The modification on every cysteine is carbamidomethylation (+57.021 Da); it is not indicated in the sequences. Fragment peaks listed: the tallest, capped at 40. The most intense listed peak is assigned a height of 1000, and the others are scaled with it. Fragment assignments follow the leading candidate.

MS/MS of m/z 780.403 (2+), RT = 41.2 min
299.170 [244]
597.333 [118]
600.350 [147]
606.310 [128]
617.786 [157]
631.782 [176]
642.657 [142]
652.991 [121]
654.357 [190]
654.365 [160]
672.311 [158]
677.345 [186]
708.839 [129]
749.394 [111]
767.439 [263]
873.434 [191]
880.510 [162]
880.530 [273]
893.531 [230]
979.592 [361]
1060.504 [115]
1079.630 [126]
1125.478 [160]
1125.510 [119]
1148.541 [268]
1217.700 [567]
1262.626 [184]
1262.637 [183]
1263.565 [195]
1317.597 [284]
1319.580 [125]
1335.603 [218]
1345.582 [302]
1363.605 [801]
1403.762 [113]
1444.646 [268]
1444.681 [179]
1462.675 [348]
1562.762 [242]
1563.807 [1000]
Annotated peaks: 606.310 [y6]; 677.345 [y7]; 1148.541 [y12]; 299.170 [b3]
Sequence: NAILAAEQ[+0.9840]AATSGVDK (65%)

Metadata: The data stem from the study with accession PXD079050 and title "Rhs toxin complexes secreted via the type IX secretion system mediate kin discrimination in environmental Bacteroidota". Taxon: Chryseobacterium nematophagum. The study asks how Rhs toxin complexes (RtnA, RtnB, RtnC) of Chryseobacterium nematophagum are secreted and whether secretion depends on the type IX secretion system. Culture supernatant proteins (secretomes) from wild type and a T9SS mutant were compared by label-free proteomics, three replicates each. Conditions of this sample: material: culture supernatant (secreted proteins); genotype: wild type; time: overnight culture; extract: TCA precipitation. Enzyme: trypsin. Instrument | timsTOF HT.